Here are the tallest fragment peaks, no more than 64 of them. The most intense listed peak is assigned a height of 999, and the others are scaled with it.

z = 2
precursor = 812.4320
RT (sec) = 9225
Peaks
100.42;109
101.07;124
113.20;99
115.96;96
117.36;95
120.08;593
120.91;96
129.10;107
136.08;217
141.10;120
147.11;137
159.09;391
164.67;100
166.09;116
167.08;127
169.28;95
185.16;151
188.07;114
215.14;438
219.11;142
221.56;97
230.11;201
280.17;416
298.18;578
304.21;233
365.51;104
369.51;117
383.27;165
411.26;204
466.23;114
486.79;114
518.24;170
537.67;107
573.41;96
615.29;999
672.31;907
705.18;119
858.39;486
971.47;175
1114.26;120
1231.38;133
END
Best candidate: EIPSLILWGPPGC(+57.02)GK
Confidence: probable
Molecular formula: C75H118N18O20S | Monoisotopic mass: 1622.8490 Da | Precursor mass error: +0.2 ppm | Explained intensity: 55% | Cleavages seen: 6 of 14 | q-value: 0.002 | From protein: ATPase WRNIP1 (WRNIP1, Q96S55) | Residues: 260-274 | Taxon: Homo sapiens | Order not fixed by the main ion series: E1-I6, P11-G14
Assignments: 615.29 [y6]; 672.31 [y7]; 298.18 [int IPS]; 858.39 [y8]; 215.14 [a2]; 280.17 [int IPS-H2O]; 159.09 [imm(W)]; 411.26 [int IPSL]; 971.47 [y9]; 518.24 [y5]; 147.11 [y1]; 129.10 [y1-H2O]

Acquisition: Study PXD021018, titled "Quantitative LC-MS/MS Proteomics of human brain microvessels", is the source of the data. Source species: Homo sapiens. The sample was digested using trypsin. MS instrument: Q Exactive HF | fragmentation: HCD.